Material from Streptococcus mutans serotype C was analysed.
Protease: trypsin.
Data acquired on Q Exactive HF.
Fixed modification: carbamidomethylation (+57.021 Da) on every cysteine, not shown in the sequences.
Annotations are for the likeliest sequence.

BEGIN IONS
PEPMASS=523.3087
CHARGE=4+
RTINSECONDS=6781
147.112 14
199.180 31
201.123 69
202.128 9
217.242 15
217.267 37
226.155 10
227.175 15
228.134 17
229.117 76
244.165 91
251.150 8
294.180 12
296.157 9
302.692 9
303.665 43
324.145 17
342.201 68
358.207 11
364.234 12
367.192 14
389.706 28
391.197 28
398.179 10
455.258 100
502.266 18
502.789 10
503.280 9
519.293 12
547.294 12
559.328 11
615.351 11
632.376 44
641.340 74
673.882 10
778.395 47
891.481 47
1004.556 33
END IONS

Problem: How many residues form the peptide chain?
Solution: 17 residues long.

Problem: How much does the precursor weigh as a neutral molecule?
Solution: 2089.206 Da [(m/z − 1.00728) × 4].

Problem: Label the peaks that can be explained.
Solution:
147.112 y1
199.180 int. LL-CO
201.123 int. LD-CO
202.128 int. LD-CO isotope
226.155 b4-H2O^2
227.175 int. LL
228.134 y4^2
229.117 int. LD
244.165 y2
251.150 int. IH
324.145 int. HW
342.201 int. LDL
358.207 y3
364.234 b6-H2O^2
389.706 y6^2
391.197 int. LNY
398.179 int. WPN
455.258 y4
502.789 y8^2
519.293 int. KLNY
559.328 y9^2
615.351 b5-NH3
632.376 b5
641.340 y5
778.395 y6
891.481 y7
1004.556 y8

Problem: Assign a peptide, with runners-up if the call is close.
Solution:
1) LKLNYLDLLLIHWPNPK (high)

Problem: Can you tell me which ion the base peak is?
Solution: m/z 455.258 is labelled y4, which refers to the last 4 residues (PNPK), charge 1+.

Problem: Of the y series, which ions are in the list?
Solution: y1, y2, y3, y4, y5, y6, y7, y8 and y9.

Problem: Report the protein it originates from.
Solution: Aldo/keto reductase (IGS65_003940, A0AAX1K4Q6), residues 96 to 112.

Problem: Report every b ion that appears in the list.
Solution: b5.